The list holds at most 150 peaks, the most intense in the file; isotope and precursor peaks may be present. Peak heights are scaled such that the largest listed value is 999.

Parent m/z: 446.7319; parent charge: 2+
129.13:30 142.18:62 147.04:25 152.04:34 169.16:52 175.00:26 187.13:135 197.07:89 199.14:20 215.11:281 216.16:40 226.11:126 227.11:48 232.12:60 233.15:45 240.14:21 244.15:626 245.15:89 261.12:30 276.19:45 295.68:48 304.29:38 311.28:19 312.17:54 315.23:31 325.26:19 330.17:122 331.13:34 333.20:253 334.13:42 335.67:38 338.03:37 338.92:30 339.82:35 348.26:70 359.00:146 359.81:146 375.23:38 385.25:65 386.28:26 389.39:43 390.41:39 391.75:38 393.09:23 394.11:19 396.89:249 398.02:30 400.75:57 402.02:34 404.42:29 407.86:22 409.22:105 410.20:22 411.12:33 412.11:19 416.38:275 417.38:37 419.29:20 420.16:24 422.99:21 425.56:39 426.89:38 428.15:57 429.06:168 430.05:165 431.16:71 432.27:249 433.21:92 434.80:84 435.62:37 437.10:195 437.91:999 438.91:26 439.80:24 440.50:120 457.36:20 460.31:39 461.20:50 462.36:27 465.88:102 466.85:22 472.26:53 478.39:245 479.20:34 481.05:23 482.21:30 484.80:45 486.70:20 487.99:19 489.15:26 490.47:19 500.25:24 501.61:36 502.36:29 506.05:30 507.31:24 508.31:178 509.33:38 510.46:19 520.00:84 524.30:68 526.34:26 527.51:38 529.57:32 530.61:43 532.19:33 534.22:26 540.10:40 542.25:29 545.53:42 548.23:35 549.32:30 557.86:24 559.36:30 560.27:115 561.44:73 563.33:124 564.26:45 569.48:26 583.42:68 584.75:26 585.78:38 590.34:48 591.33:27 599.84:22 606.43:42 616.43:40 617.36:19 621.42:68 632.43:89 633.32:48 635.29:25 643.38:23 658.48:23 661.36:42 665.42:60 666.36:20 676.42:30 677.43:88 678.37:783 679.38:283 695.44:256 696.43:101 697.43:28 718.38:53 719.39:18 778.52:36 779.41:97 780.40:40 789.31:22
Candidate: LTDMVTGR
Reliability: confident, 99%
Modified residues: none
Theoretical neutral mass: 891.4484 Da
Intensity explained: 35%
Backbone bonds with an ion: 7 of 7
Source protein: 6-phosphofructo-2-kinase domain-containing protein (CHLRE_16g691888v5, A0A2K3CWA5)
Stretches of unproven order: none
Ion assignments:
232.12  y2 +GR
333.20  y3 +T
432.27  y4 +V
563.33  y5 +M
678.37  y6 +D
779.41  y7 +T
215.11  b2 +LT
330.17  b3 +D
461.20  b4 +M
560.27  b5 +V
718.38  b7 +TG
197.07  b2-H2O
312.17  b3-H2O
542.25  b5-H2O
187.13  a2
437.91  precursor-H2O 2+
433.21  y4 M+1
564.26  y5 M+1
679.38  y6 M+1
719.39  b7 M+1
780.40  y7 M+1

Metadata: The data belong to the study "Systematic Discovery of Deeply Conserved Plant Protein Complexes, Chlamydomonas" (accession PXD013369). The sample material stems from Chlamydomonas reinhardtii. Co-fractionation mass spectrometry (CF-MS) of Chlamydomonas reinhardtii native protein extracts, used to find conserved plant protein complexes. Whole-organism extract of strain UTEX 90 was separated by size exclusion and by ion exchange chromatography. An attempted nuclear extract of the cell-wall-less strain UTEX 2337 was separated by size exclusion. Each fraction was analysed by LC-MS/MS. Conditions of this sample: run type: fraction series; strain: UTEX 2337 (cell wall-less); material: whole cells; extract: nuclear extract (CelLytic PN kit); method: size exclusion fractionation (BioSep-SEC-s4000), Orbitrap Fusion; fraction: 27. Peptides were produced with trypsin as the protease. MS2 resolution: low (0.5 m/z tolerance).